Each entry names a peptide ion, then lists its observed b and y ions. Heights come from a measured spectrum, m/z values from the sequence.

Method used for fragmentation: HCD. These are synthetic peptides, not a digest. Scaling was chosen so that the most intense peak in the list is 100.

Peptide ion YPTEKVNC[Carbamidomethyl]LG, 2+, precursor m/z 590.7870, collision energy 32
<peaks>
x:189.123; rel:17; annotation:y2
x:261.123; rel:35; annotation:b2
x:349.154; rel:10; annotation:y3
x:362.171; rel:8; annotation:b3
x:416.714; rel:4; annotation:b7++
x:491.214; rel:7; annotation:b4
x:496.729; rel:17; annotation:b8++
x:509.255; rel:100; annotation:y9++
x:553.271; rel:8; annotation:b9++
x:562.265; rel:3; annotation:y5
x:619.309; rel:8; annotation:b5
x:690.360; rel:22; annotation:y6
x:718.377; rel:10; annotation:b6
x:819.403; rel:27; annotation:y7
x:832.420; rel:14; annotation:b7
x:920.451; rel:85; annotation:y8
x:992.451; rel:21; annotation:b8
x:1017.503; rel:38; annotation:y9
</peaks>

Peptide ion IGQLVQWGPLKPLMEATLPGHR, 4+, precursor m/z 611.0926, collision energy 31
<peaks>
x:171.113; rel:8; annotation:b2
x:175.119; rel:8; annotation:y1
x:233.630; rel:27; annotation:y4++
x:290.172; rel:2; annotation:y5++
x:299.171; rel:27; annotation:b3
x:340.696; rel:1; annotation:y6++
x:369.199; rel:7; annotation:y3
x:412.255; rel:5; annotation:b4
x:466.252; rel:100; annotation:y4
x:511.324; rel:6; annotation:b5
x:579.336; rel:11; annotation:y5
x:611.324; rel:31; annotation:y11++
x:639.382; rel:6; annotation:b6
x:675.372; rel:4; annotation:y12++
x:677.372; rel:2; annotation:y18+++
x:680.384; rel:13; annotation:y6
x:751.421; rel:10; annotation:y7
x:780.440; rel:6; annotation:y14++
x:781.450; rel:3; annotation:b14++
x:808.951; rel:12; annotation:y15++
x:825.462; rel:4; annotation:b7
x:845.971; rel:3; annotation:b15++
x:880.464; rel:8; annotation:y8
x:881.490; rel:7; annotation:b16++
x:882.483; rel:4; annotation:b8
x:901.990; rel:14; annotation:y16++
x:966.020; rel:6; annotation:y17++
x:979.536; rel:2; annotation:b9
x:1011.504; rel:4; annotation:y9
x:1015.554; rel:3; annotation:y18++
x:1124.588; rel:2; annotation:y10
x:1221.641; rel:13; annotation:y11
</peaks>

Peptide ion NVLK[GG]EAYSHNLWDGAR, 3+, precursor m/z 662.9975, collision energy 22
<peaks>
x:214.119; rel:30; annotation:b2
x:303.178; rel:6; annotation:y3
x:327.203; rel:10; annotation:b3
x:418.204; rel:3; annotation:y4
x:484.738; rel:2; annotation:y8++
x:528.255; rel:6; annotation:y9++
x:569.341; rel:5; annotation:b4
x:578.791; rel:2; annotation:b9++
x:604.284; rel:10; annotation:y5
x:609.786; rel:9; annotation:y10++
x:635.812; rel:3; annotation:b10++
x:645.305; rel:14; annotation:y11++
x:692.354; rel:9; annotation:b11++
x:698.383; rel:2; annotation:b5
x:709.826; rel:28; annotation:y12++
x:717.368; rel:5; annotation:y6
x:830.895; rel:41; annotation:y13++
x:831.411; rel:34; annotation:y7
x:842.908; rel:4; annotation:b13++
x:887.437; rel:100; annotation:y14++
x:936.971; rel:3; annotation:y15++
</peaks>

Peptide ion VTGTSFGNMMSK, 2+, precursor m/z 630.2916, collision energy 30
<peaks>
x:147.113; rel:17; annotation:y1
x:201.123; rel:53; annotation:b2
x:234.145; rel:19; annotation:y2
x:258.145; rel:3; annotation:b3
x:359.193; rel:7; annotation:b4
x:365.185; rel:18; annotation:y3
x:451.199; rel:2; annotation:y8++
x:496.226; rel:11; annotation:y4
x:501.723; rel:3; annotation:y9++
x:580.757; rel:10; annotation:y11++
x:610.269; rel:4; annotation:y5
x:667.290; rel:67; annotation:y6
x:814.359; rel:61; annotation:y7
x:901.391; rel:67; annotation:y8
x:1002.438; rel:20; annotation:y9
x:1059.460; rel:100; annotation:y10
x:1160.507; rel:29; annotation:y11
</peaks>

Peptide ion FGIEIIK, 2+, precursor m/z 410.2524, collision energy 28
<peaks>
x:147.113; rel:14; annotation:y1
x:205.097; rel:18; annotation:b2
x:260.197; rel:15; annotation:y2
x:308.207; rel:3; annotation:y5++
x:318.181; rel:3; annotation:b3
x:373.281; rel:9; annotation:y3
x:447.224; rel:6; annotation:b4
x:502.324; rel:22; annotation:y4
x:560.308; rel:3; annotation:b5
x:615.408; rel:29; annotation:y5
x:672.429; rel:100; annotation:y6
</peaks>

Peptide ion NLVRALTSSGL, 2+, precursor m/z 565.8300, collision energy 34
<peaks>
x:132.102; rel:73; annotation:y1
x:189.123; rel:100; annotation:y2
x:228.134; rel:36; annotation:b2
x:276.155; rel:32; annotation:y3
x:277.674; rel:2; annotation:b5++
x:327.203; rel:11; annotation:b3
x:334.216; rel:4; annotation:b6++
x:363.187; rel:9; annotation:y4
x:384.740; rel:6; annotation:b7++
x:464.235; rel:6; annotation:y5
x:483.304; rel:14; annotation:b4
x:554.341; rel:15; annotation:b5
x:667.425; rel:54; annotation:b6
x:768.473; rel:45; annotation:b7
x:804.457; rel:26; annotation:y8
x:855.505; rel:41; annotation:b8
x:903.526; rel:66; annotation:y9
x:942.537; rel:53; annotation:b9
x:999.558; rel:68; annotation:b10
x:1016.610; rel:3; annotation:y10
</peaks>

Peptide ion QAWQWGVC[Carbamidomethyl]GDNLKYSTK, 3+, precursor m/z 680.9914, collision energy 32
<peaks>
x:147.113; rel:49; annotation:y1
x:200.103; rel:38; annotation:b2
x:248.160; rel:26; annotation:y2
x:335.193; rel:46; annotation:y3
x:386.182; rel:54; annotation:b3
x:427.243; rel:7; annotation:y7++
x:498.256; rel:59; annotation:y4
x:513.267; rel:16; annotation:y9++
x:514.241; rel:7; annotation:b4
x:593.282; rel:100; annotation:y10++
x:626.351; rel:43; annotation:y5
x:642.816; rel:21; annotation:y11++
x:671.327; rel:71; annotation:y12++
x:739.435; rel:10; annotation:y6
x:757.342; rel:7; annotation:b6
x:764.367; rel:64; annotation:y13++
x:828.396; rel:7; annotation:y14++
x:853.478; rel:25; annotation:y7
x:921.436; rel:11; annotation:y15++
x:956.954; rel:3; annotation:y16++
x:968.505; rel:13; annotation:y8
x:1025.526; rel:44; annotation:y9
x:1185.557; rel:52; annotation:y10
x:1341.647; rel:21; annotation:y12
x:1527.726; rel:10; annotation:y13
</peaks>

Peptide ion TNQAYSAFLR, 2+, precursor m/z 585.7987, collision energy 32
<peaks>
x:175.119; rel:15; annotation:y1
x:216.098; rel:32; annotation:b2
x:288.203; rel:7; annotation:y2
x:344.156; rel:20; annotation:b3
x:378.706; rel:2; annotation:y6++
x:415.194; rel:9; annotation:b4
x:435.271; rel:15; annotation:y3
x:506.309; rel:20; annotation:y4
x:578.257; rel:1; annotation:b5
x:593.341; rel:61; annotation:y5
x:756.404; rel:100; annotation:y6
x:827.441; rel:83; annotation:y7
x:955.500; rel:48; annotation:y8
x:1069.542; rel:1; annotation:y9
</peaks>

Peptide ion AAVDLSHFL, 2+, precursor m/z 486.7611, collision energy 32
<peaks>
x:132.102; rel:21; annotation:y1
x:143.081; rel:64; annotation:b2
x:242.150; rel:22; annotation:b3
x:279.170; rel:6; annotation:y2
x:357.177; rel:6; annotation:b4
x:415.724; rel:2; annotation:y7++
x:416.229; rel:51; annotation:y3
x:503.261; rel:40; annotation:y4
x:616.345; rel:41; annotation:y5
x:731.372; rel:100; annotation:y6
x:830.441; rel:39; annotation:y7
x:901.478; rel:8; annotation:y8
</peaks>

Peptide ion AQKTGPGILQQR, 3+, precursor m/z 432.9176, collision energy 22
<peaks>
x:175.119; rel:4; annotation:y1
x:200.103; rel:19; annotation:b2
x:216.122; rel:3; annotation:y3++
x:272.664; rel:37; annotation:y4++
x:292.164; rel:4; annotation:b6++
x:303.178; rel:18; annotation:y2
x:320.674; rel:5; annotation:b7++
x:328.198; rel:2; annotation:b3
x:329.206; rel:5; annotation:y5++
x:377.216; rel:17; annotation:b8++
x:406.243; rel:10; annotation:y7++
x:429.246; rel:1; annotation:b4
x:431.236; rel:82; annotation:y3
x:433.758; rel:8; annotation:b9++
x:434.754; rel:3; annotation:y8++
x:485.277; rel:5; annotation:y9++
x:486.267; rel:5; annotation:b5
x:497.788; rel:2; annotation:b10++
x:544.320; rel:89; annotation:y4
x:549.325; rel:100; annotation:y10++
x:613.354; rel:19; annotation:y11++
x:640.341; rel:21; annotation:b7
x:657.404; rel:4; annotation:y5
x:714.426; rel:9; annotation:y6
x:753.425; rel:22; annotation:b8
x:866.509; rel:2; annotation:b9
x:868.500; rel:1; annotation:y8
x:969.548; rel:2; annotation:y9
</peaks>

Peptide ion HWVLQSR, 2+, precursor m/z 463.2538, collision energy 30
<peaks>
x:175.119; rel:6; annotation:y1
x:262.151; rel:2; annotation:y2
x:324.146; rel:37; annotation:b2
x:390.210; rel:6; annotation:y3
x:423.214; rel:4; annotation:b3
x:503.294; rel:26; annotation:y4
x:536.298; rel:2; annotation:b4
x:602.362; rel:93; annotation:y5
x:788.441; rel:100; annotation:y6
</peaks>

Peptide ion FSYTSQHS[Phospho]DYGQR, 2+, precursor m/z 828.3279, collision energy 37
<peaks>
x:175.119; rel:38; annotation:y1
x:235.108; rel:15; annotation:b2
x:360.199; rel:20; annotation:y3
x:398.171; rel:8; annotation:b3
x:471.677; rel:9; annotation:y7++
x:523.262; rel:100; annotation:y4
x:638.289; rel:16; annotation:y5
</peaks>